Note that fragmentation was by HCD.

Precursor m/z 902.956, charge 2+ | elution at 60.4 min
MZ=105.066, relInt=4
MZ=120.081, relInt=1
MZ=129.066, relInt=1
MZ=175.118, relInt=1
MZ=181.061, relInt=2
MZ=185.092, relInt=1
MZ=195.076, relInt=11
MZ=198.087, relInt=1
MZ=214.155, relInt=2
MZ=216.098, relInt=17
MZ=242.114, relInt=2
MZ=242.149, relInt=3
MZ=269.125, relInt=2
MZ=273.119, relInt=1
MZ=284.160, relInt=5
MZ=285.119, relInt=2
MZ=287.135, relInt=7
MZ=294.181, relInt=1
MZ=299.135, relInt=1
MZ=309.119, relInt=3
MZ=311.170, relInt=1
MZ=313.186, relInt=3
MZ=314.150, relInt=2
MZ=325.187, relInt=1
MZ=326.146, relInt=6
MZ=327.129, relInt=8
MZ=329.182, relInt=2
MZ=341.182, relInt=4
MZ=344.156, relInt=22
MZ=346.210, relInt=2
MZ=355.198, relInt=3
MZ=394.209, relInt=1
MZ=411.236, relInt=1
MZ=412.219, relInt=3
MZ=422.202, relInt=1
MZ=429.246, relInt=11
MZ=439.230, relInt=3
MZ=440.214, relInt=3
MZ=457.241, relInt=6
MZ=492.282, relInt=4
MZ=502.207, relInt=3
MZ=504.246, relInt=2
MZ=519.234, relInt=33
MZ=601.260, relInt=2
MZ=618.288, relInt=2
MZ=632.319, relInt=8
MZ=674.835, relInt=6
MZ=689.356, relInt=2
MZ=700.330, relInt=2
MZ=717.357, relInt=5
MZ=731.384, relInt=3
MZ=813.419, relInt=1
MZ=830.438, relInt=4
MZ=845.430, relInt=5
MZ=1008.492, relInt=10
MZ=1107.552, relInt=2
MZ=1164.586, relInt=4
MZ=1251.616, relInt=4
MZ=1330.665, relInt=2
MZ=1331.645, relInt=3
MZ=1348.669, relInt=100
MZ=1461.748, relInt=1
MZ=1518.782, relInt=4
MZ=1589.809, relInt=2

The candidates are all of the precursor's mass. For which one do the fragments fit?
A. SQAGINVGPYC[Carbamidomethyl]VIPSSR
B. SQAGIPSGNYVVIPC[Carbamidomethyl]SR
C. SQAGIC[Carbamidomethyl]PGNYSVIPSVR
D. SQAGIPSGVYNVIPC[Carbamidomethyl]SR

Select D (SQAGIPSGVYNVIPC[Carbamidomethyl]SR). Ion types: b and y; matched: 11 for A, 16 for B, 11 for C and 18 for D.

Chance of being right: 0.99
Peak labels: AG internal = 129.066, y1+ = 175.118, PS internal = 185.092, b2-H2O+ = 198.087, b2+ = 216.098, PSG internal = 242.114, AGI internal = 242.149, b3-H2O+ = 269.125, b3+ = 287.135, b4-H2O+ = 326.146, b4-NH3+ = 327.129, PSGV internal = 341.182, b4+ = 344.156, GIPS internal = 355.198, a5+ = 429.246, b5-H2O+ = 439.230, b5-NH3+ = 440.214, b5+ = 457.241, y4-NH3+ = 502.207, PSGVY internal = 504.246, y4+ = 519.234, PSGVYN internal = 618.288, y5+ = 632.319, y12++ = 674.835, y6+ = 731.384, y7+ = 845.430, y8+ = 1008.492, y9+ = 1107.552, y10+ = 1164.586, y11+ = 1251.616, y12-H2O+ = 1330.665, y12-NH3+ = 1331.645, y12+ = 1348.669, y13+ = 1461.748, y14+ = 1518.782, y15+ = 1589.809